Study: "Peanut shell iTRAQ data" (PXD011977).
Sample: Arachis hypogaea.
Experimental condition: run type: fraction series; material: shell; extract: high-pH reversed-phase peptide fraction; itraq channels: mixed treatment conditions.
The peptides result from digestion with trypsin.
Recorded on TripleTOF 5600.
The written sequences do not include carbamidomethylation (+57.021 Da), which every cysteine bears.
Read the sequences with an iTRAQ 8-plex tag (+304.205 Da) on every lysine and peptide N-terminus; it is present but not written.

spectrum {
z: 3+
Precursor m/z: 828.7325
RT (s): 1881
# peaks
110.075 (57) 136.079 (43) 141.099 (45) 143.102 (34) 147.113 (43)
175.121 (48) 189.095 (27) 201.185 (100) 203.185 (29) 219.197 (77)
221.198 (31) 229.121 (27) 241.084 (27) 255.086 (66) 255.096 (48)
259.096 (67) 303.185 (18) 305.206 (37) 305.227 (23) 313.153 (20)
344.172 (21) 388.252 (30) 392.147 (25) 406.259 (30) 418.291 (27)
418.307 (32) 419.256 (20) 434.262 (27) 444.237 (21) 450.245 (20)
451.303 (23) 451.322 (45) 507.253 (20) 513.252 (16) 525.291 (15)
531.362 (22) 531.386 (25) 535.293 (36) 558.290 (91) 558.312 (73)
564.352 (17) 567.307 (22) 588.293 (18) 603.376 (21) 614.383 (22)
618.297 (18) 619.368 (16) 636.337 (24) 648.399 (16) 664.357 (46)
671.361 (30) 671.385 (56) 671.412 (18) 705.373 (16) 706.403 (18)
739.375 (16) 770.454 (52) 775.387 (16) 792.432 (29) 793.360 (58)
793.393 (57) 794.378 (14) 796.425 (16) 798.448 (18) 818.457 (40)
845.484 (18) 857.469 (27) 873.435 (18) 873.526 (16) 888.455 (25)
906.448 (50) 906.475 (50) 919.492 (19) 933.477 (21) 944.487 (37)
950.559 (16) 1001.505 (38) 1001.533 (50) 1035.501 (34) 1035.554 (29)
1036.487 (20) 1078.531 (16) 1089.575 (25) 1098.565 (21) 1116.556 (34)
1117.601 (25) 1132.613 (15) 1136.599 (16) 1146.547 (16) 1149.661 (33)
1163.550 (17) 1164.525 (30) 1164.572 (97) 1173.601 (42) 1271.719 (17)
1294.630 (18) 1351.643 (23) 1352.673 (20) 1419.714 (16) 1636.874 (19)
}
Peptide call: TEEEIEEFGDGSSVLPNTAR - 99%
Calculated mass: 2483.1970 Da | Error: -8.6 ppm | Backbone bonds with an ion: 15 of 19 | Stretches of unproven order: G11-S12, P16-A19
Fragment ions:
175.12 → y1
558.29 → y5
671.39 → y6
770.45 → y7
857.47 → y8
1001.53 → y10
1116.56 → y11
1173.60 → y12
406.26 → b1
535.29 → b2
664.36 → b3
793.39 → b4
906.48 → b5
1035.50 → b6
1164.57 → b7
1098.57 → y11-H2O
775.39 → b4-H2O
888.46 → b5-H2O
1146.55 → b7-H2O
313.15 → internal PNT